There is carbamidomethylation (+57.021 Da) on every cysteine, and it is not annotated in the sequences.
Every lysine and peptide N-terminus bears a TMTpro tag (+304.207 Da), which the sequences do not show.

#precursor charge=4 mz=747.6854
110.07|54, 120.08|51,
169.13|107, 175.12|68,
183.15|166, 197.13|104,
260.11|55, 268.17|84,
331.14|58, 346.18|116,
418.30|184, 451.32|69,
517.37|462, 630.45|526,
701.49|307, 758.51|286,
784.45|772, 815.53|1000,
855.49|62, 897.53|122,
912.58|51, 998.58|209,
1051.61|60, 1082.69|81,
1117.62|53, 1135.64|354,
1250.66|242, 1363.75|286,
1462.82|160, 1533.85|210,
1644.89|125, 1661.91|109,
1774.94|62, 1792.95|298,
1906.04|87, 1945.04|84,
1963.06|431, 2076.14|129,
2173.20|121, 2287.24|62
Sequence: LVLAGGPLGIMQAVLDHTIPYLHVR
Match probability: 99%
Elemental formula: C132[13C]7H228N34[15N]2O34S
Theoretical neutral mass: 2986.7115 Da
Matched intensity: 91%
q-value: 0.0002
Precursor neutral mass: 2986.712 Da
Order not shown by the fragments: P20-V24
Fragment assignments: 815.53 -> b6; 784.45 -> y6; 630.45 -> b3; 517.37 -> b2; 1963.06 -> y17; 1135.64 -> y9; 701.49 -> b4; 1792.95 -> y15; 758.51 -> b5; 1363.75 -> y11; 1250.66 -> y10; 1533.85 -> y13; 998.58 -> y8; 418.30 -> b1; 1462.82 -> y12; 2076.14 -> y18; 1644.89 -> y14-NH3; 897.53 -> y7; 2173.20 -> y19; 1661.91 -> y14; 1906.04 -> y16; 1945.04 -> y17-H2O; 268.17 -> int GPL; 1082.69 -> b9; 175.12 -> y1; 1774.94 -> y15-H2O; 2287.24 -> y21; 331.14 -> int MQA; 260.11 -> int MQ; 110.07 -> imm(H); 1117.62 -> y9-H2O; 912.58 -> b7

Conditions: Source species: Rattus norvegicus. Sample details: material: hippocampus; time: young adult (8 weeks old at start); tmt mix: ethanol gavage and water gavage rats; fraction: 16. Proteins were subjected to digestion with trypsin. Data were collected on Q Exactive HF.